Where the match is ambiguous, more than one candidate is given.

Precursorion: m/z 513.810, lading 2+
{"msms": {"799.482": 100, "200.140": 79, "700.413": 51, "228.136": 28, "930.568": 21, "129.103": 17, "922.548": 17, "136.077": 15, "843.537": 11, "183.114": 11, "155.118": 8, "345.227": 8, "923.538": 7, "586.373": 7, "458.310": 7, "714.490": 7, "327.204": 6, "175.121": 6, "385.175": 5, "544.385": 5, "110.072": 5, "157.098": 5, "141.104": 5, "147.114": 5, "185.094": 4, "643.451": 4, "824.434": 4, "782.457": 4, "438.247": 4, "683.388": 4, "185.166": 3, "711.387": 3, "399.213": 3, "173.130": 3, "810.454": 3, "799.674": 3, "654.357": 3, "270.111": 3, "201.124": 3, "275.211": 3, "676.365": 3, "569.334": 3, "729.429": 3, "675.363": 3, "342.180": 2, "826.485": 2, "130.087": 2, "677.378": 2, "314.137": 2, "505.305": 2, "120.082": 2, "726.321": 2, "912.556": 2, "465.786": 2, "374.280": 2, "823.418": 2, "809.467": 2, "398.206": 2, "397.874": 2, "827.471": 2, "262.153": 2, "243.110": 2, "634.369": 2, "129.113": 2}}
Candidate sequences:
  NIVNQLGLR [secure]
Monoisotopic mass: 1025.5982 Da | Explained intensity: 56% | Cleavages seen: 6 of 8 | From protein: Small ribosomal subunit protein uS15 (rpsO, A0A8S0VY29) | Taxon: Acididesulfobacillus acetoxydans | Residues whose order the peaks leave open: N1-I2, G7-L8
Identified fragments: imm. R 129.113, y(1) 175.121, a(2) 200.140, b(2) 228.136, int. NQ 243.110, b(3) 327.204, int. VNQ 342.180, y(3) 345.227, y(4) 458.310, y(5) 586.373, y(6)-NH3 683.388, y(6) 700.413, y(7)-NH3 782.457, y(7) 799.482

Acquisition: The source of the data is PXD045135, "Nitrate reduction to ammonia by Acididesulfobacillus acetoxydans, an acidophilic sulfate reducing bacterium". The sample was obtained from Acididesulfobacillus acetoxydans. The digesting enzyme was trypsin. Acquisition details: instrument Orbitrap Exploris 480, fragmentation HCD.